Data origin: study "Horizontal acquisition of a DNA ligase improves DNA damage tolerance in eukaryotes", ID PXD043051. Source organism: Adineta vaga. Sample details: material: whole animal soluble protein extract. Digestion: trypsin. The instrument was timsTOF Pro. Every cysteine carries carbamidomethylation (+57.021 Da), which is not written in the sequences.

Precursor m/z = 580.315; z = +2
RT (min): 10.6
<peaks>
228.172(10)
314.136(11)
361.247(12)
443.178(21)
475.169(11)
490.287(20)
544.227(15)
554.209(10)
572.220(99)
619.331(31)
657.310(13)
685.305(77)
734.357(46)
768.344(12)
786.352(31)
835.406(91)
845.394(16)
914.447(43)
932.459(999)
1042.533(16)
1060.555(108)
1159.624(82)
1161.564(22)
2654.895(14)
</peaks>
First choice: VKPTDEEITK
Estimated confidence: 0.99
Modifications: none; Molecular formula: C50H86N12O19; Monoisotopic mass: 1158.6132 Da; Intensity explained: 92%; Bonds covered: 7 of 9; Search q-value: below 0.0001; Measured neutral mass: 1158.615 Da
Fragment ions: [(932.459, "y8"), (1060.555, "y9"), (572.220, "int. PTDEE"), (835.406, "y7"), (1159.624, "prec"), (685.305, "int. PTDEEI"), (734.357, "y6"), (914.447, "y8-H2O"), (619.331, "y5"), (443.178, "int. PTDE"), (490.287, "y4"), (361.247, "y3"), (314.136, "int. PTD"), (475.169, "int. TDEE"), (228.172, "b2")]